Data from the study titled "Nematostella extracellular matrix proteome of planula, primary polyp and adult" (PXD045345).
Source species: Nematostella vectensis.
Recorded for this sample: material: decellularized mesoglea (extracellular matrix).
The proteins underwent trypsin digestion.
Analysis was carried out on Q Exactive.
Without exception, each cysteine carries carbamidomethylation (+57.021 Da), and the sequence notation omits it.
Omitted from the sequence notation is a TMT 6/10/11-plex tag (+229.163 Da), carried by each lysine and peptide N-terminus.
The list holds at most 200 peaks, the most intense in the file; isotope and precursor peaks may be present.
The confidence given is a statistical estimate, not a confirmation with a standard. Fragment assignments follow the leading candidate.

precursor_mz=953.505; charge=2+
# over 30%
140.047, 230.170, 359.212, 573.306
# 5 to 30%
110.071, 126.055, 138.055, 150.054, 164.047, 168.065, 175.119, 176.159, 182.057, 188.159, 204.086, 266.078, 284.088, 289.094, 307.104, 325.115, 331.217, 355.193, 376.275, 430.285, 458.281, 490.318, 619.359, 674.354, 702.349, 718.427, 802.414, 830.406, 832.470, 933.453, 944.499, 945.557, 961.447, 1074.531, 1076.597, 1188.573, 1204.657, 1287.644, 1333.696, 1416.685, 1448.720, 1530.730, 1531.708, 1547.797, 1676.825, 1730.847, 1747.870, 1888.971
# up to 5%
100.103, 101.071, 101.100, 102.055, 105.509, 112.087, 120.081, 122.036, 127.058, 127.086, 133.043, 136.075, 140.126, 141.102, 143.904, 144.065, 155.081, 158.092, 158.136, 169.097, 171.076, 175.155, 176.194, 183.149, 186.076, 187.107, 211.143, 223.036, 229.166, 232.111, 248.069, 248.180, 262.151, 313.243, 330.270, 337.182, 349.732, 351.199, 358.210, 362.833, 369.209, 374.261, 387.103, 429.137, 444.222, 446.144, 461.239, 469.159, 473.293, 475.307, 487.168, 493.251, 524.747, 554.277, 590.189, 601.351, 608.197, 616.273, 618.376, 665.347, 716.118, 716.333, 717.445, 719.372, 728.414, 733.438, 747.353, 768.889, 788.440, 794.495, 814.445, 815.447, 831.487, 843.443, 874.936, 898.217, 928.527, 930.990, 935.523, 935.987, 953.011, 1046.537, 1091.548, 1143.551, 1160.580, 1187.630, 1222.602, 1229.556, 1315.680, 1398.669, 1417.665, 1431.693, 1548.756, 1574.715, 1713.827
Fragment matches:
376.275 y1+
490.318 y2+
619.359 y3+
718.427 y4+
832.470 y5+
945.557 y6+
1076.597 y7+
1204.657 y8+
1333.696 y9+
1448.720 y10+
1547.797 y11+
359.212 b1+
458.281 b2+
573.306 b3+
702.349 b4+
830.406 b5+
961.447 b6+
1074.531 b7+
1188.573 b8+
1287.644 b9+
1416.685 b10+
1530.730 b11+
473.293 y2-NH3+
601.351 y3-H2O+
815.447 y5-NH3+
928.527 y6-NH3+
1187.630 y8-NH3+
1315.680 y9-H2O+
1431.693 y10-NH3+
1398.669 b10-H2O+
331.217 a1+
430.285 a2+
674.354 a4+
802.414 a5+
933.453 a6+
1046.537 a7+
1160.580 a8+
944.499 prec-H2O++
101.071 Q immonium
102.055 E immonium
230.170 cleaved tag
Interpretation: EVDEQMLNVQ(deam)NK
Chance of being right: 99%
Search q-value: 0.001; Measured neutral mass: 1904.995 Da; Order not fixed by the main ion series: none